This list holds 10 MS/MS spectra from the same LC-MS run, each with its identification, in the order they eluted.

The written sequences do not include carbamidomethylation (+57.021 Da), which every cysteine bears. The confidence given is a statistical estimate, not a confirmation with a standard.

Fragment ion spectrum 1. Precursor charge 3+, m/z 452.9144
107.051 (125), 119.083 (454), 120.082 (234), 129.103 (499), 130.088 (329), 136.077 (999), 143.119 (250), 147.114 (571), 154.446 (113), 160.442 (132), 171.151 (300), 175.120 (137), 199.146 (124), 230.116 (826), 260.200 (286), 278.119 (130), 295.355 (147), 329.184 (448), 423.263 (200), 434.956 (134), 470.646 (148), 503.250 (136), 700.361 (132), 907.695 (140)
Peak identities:
147.114  y1
260.200  y2
423.263  y3
230.116  b2
329.184  b3
129.103  y1-H2O
130.088  y1-NH3
171.151  int(VV-CO)
199.146  int(VV)
136.077  immonium Y
Suggested sequence: TQVVAGTNYYIK
Chance of being right: 99%
Other contenders: none in contention
Explained intensity: 66%
Protein: Cystatin-A (CSTA, P01040)
Precursor neutral mass: 1355.721 Da
Order not shown by the fragments: T1-Q2, V4-Y9

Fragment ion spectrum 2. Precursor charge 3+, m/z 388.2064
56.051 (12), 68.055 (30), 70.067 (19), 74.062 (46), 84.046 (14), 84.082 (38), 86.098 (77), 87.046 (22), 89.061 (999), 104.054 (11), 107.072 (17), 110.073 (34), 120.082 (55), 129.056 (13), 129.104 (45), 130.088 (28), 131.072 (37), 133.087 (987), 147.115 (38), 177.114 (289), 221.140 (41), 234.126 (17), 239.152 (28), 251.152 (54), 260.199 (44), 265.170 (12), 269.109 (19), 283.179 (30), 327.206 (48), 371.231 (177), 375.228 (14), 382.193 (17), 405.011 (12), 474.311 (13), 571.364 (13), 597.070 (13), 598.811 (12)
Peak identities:
147.115  y1
74.062  y1^2
260.199  y2
375.228  y3
251.152  b2
382.193  b3
129.104  y1-H2O
130.088  y1-NH3
84.082  immonium K-NH3
86.098  immonium L/I
104.054  immonium M
110.073  immonium H
120.082  immonium F
Suggested sequence: LHMTGTFDLK
Chance of being right: 90%
Other contenders: none in contention
Explained intensity: 15%
Protein: Serpin A12 (SERPINA12, Q8IW75)
Precursor neutral mass: 1161.597 Da
Order not shown by the fragments: L1-H2, T4-F7

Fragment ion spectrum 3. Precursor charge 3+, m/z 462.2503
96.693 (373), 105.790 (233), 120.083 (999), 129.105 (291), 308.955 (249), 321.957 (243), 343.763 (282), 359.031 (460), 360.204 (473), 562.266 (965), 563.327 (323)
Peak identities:
360.204  y3
562.266  y5
563.327  b5
120.083  immonium F
Suggested sequence: KSFSIFLSDGQR
Chance of being right: 90%
Other contenders: none in contention
Explained intensity: 56%
Protein: Desmocollin-1 (DSC1, Q08554)
Precursor neutral mass: 1383.729 Da
Order not shown by the fragments: K1-I5, F6-L7, S8-D9, G10-R12

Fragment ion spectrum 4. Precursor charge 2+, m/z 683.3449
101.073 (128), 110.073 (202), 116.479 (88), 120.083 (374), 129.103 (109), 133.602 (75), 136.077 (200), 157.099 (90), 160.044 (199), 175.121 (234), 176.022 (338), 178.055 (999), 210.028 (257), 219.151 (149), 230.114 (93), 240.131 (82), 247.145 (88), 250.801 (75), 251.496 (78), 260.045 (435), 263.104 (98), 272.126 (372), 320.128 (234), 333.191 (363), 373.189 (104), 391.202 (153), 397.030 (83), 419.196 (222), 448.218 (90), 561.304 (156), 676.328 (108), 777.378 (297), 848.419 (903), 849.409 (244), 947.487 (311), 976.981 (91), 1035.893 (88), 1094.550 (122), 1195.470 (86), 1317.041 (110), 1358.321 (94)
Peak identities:
175.121  y1
333.191  y3
448.218  y4
561.304  y5
676.328  y6
777.378  y7
848.419  y8
947.487  y9
1094.550  y10
157.099  b2
272.126  b3
419.196  b4
129.103  a2
391.202  a4
219.151  int(FV-CO)
247.145  int(FV)
263.104  int(DF)
320.128  int(GDF)
120.083  immonium F
Suggested sequence: VGDFVATDLDTGR
Chance of being right: 90%
Other contenders: none in contention
Explained intensity: 52%
Precursor neutral mass: 1364.675 Da
Order not shown by the fragments: V1-G2, T11-G12

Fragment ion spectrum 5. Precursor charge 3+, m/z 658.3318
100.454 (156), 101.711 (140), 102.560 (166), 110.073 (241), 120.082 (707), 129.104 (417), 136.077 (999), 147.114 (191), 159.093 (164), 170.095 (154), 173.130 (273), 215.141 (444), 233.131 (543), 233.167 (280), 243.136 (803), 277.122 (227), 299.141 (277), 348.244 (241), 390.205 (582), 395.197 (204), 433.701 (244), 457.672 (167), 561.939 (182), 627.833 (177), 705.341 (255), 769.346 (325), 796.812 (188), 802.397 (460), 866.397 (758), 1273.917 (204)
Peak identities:
147.114  y1
395.197  y3
769.346  y7
866.397  y8
433.701  y8^2
243.136  b2
390.205  b3
129.104  y1-H2O
705.341  y7-CH4SO
802.397  y8-CH4SO
215.141  a2
277.122  int(EF)
120.082  immonium F
136.077  immonium Y
Suggested sequence: LEFIVSTGPYPSESAM[Oxidation]TK
Chance of being right: 90%
Other contenders: none in contention
Explained intensity: 65%
Protein: Protein-glutamine gamma-glutamyltransferase E (TGM3, Q08188)
Precursor neutral mass: 1971.974 Da
Order not shown by the fragments: L1-E2, I4-Y10, S12-A15, M16-T17

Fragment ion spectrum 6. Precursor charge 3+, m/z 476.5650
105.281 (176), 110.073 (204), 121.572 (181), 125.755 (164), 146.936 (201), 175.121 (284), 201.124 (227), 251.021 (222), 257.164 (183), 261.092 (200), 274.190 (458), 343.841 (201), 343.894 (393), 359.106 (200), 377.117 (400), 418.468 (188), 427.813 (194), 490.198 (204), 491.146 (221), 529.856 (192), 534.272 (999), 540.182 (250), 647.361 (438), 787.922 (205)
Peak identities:
175.121  y1
274.190  y2
534.272  y4
647.361  y5
377.117  b3
540.182  b4
257.164  y2-NH3
359.106  b3-H2O
261.092  int(ME)
Suggested sequence: CDTYQLIMEVR
Chance of being right: 99%
Other contenders: none in contention
Explained intensity: 52%
Protein: Desmocollin-1 (DSC1, Q08554)
Precursor neutral mass: 1426.673 Da
Order not shown by the fragments: C1-T3, Q5-L6, M8-E9

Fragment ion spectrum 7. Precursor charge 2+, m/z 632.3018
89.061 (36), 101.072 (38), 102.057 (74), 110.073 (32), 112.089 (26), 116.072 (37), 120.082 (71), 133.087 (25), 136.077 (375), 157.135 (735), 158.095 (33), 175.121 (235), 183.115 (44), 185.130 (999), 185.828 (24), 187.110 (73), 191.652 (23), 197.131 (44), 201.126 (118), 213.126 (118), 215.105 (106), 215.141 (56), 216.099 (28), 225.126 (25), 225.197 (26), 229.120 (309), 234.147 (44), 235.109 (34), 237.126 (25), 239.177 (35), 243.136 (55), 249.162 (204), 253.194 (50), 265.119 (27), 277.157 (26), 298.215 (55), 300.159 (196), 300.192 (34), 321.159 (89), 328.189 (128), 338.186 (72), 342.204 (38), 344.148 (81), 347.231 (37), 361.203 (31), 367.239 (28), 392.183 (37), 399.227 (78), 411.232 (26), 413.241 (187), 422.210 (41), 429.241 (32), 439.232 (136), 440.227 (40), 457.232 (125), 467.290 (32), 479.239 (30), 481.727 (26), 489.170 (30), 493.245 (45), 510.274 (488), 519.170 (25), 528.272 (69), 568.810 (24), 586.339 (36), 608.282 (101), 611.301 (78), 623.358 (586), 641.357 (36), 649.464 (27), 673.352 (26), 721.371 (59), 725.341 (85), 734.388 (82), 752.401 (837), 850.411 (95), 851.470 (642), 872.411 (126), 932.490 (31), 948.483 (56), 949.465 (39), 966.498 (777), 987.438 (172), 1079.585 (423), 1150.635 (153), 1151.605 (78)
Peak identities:
175.121  y1
361.203  y2
611.301  y4
725.341  y5
872.411  y6
987.438  y7
277.157  b2
392.183  b3
158.095  y1-NH3
249.162  a2
112.089  immonium R-NH3
120.082  immonium F
136.077  immonium Y
Suggested sequence: LYDFNSYWR
Chance of being right: 90%
Other contenders: none in contention
Explained intensity: 14%
Protein: Iduronate 2-sulfatase (IDS, P22304)
Precursor neutral mass: 1262.589 Da
Order not shown by the fragments: L1-Y2, S6-Y7
Looks chimeric with: LALDVEIATYR/2 at m/z 632.36, with b2 185.130, b3 298.215, y2 338.186, b4 413.241, y3 439.232, y4 510.274, y5 623.358, b6 641.357, y6 752.401, y7 851.470, y8 966.498, y9 1079.585

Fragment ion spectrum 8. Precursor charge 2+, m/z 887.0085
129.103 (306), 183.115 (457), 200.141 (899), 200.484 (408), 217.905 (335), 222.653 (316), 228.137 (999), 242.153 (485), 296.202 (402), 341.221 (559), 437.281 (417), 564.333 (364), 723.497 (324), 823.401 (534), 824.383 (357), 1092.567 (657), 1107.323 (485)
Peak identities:
823.401  y7
1092.567  y10
228.137  b2
341.221  b3
129.103  y1-H2O
437.281  b4-NH3
200.141  a2
Suggested sequence: QVILQVGVINEAQFSK
Chance of being right: 90%
Other contenders: none in contention
Explained intensity: 53%
Protein: Desmocollin-1 (DSC1, Q08554)
Precursor neutral mass: 1772.002 Da
Order not shown by the fragments: Q1-V2, L4-V6, G7-I9, N10-K16

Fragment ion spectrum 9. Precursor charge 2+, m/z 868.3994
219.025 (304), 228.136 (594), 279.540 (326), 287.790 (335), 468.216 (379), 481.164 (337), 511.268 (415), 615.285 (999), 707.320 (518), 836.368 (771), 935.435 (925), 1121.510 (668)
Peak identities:
707.320  y6
836.368  y7
935.435  y8
1121.510  y9
468.216  b4
615.285  b5
228.136  int(IN)
Suggested sequence: [Gln->pyro-Glu]-QEINFWVECQSQGK
Chance of being right: 90%
Other contenders: none in contention
Explained intensity: 74%
Protein: Serpin B12 (SERPINB12, Q96P63)
Precursor neutral mass: 1734.784 Da
Order not shown by the fragments: Q1-N4, C9-K14

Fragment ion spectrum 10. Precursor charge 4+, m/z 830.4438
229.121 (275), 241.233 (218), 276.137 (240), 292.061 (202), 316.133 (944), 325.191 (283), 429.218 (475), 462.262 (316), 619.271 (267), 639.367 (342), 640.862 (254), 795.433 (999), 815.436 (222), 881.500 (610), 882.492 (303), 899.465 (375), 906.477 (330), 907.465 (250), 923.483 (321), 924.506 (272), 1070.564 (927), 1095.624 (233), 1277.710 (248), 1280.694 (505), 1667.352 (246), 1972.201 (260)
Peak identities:
462.262  y4
795.433  y7
1070.564  y9
1280.694  y11
316.133  b2
429.218  b3
229.121  int(ID)
276.137  int(FQ)
325.191  int(PIN)
Suggested sequence: WELLQQM[Oxidation]NVGTRPINLEPIFQGYIDSLK
Chance of being right: 90%
Other contenders: none in contention
Explained intensity: 50%
Protein: Keratin, type II cytoskeletal 2 epidermal (KRT2, P35908)
Precursor neutral mass: 3317.746 Da
Order not shown by the fragments: W1-E2, L4-E17, P18-I19, F20-Q21, G22-I24, D25-K28

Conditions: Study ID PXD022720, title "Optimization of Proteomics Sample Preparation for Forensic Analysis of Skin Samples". Sample origin: Homo sapiens. Sample conditions: material: epidermal skin (pooled from donors); extract: ProteaseMAX surfactant; time: 16 h trypsin digestion; digestion temperature: 37 °C. Digested with trypsin. Measurements were performed with Q Exactive as the instrument.